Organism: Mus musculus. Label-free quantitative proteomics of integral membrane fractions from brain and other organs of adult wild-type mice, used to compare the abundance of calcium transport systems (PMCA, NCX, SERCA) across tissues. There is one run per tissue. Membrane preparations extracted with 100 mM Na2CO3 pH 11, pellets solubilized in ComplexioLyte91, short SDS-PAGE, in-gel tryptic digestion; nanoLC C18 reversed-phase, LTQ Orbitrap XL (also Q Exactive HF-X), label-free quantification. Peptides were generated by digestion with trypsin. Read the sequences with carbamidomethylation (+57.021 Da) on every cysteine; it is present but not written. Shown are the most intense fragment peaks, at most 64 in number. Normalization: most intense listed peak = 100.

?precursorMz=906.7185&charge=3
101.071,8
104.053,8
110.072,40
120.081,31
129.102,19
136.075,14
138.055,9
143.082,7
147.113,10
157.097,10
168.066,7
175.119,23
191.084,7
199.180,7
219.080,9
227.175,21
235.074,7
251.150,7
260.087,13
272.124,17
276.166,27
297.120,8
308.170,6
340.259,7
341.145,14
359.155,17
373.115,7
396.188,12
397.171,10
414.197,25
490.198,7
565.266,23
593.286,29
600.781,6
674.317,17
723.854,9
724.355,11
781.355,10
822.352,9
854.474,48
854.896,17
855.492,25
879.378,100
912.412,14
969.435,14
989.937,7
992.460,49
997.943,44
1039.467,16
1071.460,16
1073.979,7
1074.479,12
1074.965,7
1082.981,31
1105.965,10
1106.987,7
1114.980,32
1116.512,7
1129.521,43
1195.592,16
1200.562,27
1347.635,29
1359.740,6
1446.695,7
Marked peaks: 175.119: y1 +R, 276.166: y2 +T, 593.286: y5 +TSE, 822.352: y7 +ND, 879.378: y8 +G, 992.460: y9 +I, 1129.521: y10 +H, 565.266: y10^2+, 1200.562: y11 +A, 600.781: y11^2+, 1347.635: y12 +F, 674.317: y12^2+, 1446.695: y13 +V, 723.854: y13^2+, 781.355: y14^2+ +D, 854.896: y15^2+ +F, 912.412: y16^2+ +D, 969.435: y17^2+ +N, 997.943: y18^2+ +G, 1071.460: y19^2+ +M[Oxidation], 1114.980: y20^2+ +S, 157.097: b2 +VG, 272.124: b3 +D, 359.155: b4 +S, 490.198: b5 +M, 1039.467: y19-CH4SO^2+, 1082.981: y20-CH4SO^2+, 1105.965: y20-H2O^2+, 341.145: b4-H2O, 129.102: a2, 191.084: internal SM-CO, 219.080: internal SM, 235.074: internal SM[Oxidation], 251.150: internal HI, 260.087: internal GDS, 308.170: internal HIG, 104.053: imm. M, 110.072: imm. H, 120.081: imm. F, 724.355: y13^2+ isotope
Peptide candidates:
1. VGDSMSM[Oxidation]GNDFDVFAHIGNDTSETR (confidence 99%)
Mods: oxidation on M7 | Elemental formula: C111H168N32O44S2 | Calculated mass: 2717.1334 Da | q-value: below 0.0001 | From protein: Protein-glutamine gamma-glutamyltransferase 2 (Tgm2, P21981) | Protein positions: 479-503 | Order taken from the database: V1-G2, N19-D20, T21-E23